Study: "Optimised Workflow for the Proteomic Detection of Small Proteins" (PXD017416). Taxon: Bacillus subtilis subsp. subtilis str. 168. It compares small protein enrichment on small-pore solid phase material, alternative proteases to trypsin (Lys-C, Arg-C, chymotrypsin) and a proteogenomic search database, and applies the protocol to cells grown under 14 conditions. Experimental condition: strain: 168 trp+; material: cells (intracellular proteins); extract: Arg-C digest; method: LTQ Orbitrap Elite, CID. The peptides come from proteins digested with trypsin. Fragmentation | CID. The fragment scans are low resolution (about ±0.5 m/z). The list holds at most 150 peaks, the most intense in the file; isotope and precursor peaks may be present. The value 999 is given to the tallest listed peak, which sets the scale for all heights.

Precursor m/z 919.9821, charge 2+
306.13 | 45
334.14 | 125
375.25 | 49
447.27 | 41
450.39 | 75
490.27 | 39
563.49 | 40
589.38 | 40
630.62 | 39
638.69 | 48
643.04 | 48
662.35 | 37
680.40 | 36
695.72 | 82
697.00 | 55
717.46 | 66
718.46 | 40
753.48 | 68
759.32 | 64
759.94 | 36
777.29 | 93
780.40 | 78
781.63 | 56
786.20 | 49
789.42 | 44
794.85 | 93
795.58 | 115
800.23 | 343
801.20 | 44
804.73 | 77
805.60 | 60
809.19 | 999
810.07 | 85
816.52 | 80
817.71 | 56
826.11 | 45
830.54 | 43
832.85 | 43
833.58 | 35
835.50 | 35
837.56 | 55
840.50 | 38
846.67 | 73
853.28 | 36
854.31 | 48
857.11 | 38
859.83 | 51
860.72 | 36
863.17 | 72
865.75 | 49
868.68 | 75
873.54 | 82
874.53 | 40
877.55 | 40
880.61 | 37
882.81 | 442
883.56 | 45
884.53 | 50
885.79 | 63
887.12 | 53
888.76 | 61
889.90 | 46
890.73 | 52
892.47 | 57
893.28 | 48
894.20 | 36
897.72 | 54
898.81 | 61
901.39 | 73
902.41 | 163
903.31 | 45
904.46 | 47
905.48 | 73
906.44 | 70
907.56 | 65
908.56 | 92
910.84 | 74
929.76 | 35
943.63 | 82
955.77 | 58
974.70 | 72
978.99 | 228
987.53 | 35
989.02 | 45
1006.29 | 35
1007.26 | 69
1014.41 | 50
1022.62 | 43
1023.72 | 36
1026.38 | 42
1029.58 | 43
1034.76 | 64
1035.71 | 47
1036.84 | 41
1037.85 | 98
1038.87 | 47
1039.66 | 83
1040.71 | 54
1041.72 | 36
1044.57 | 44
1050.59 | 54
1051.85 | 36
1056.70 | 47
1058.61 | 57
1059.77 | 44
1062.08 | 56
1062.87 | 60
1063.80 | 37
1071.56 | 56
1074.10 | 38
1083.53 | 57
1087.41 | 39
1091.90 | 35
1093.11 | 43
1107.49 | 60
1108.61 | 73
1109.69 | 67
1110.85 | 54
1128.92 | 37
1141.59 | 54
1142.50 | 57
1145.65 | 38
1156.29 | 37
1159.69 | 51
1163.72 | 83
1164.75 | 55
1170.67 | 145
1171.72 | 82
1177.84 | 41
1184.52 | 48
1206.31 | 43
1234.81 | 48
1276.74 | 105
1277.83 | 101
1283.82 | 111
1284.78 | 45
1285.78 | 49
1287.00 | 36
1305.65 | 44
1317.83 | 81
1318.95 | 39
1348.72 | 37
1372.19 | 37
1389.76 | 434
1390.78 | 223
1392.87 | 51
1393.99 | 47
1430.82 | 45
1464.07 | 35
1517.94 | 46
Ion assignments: 306.13 is a2, 334.14 is b2, 447.27 is b3, 450.39 is y4, 563.49 is y5, 662.35 is b5, 695.72 is b11++, 777.29 is b6, 800.23 is b13-H2O++, 809.19 is b13++, 882.81 is b14++, 905.48 is b7, 1145.65 is b9-H2O, 1159.69 is y10-H2O, 1163.72 is b9, 1164.75 is b9 iso1, 1276.74 is b10, 1277.83 is b10 iso1, 1305.65 is y11, 1389.76 is b11, 1390.78 is b11 iso1, 1392.87 is y12, 1393.99 is y12 iso1, 1517.94 is b12
Match: FWLSQDKEELLKVFG (almost certain, 99%)
Modifications: none
Monoisotopic mass: 1837.9614 Da
Precursor error: -6.4 ppm
From protein: S-ribosylhomocysteine lyase (luxS, O34667)
Location: 143-157
Order not shown by the fragments: F1-W2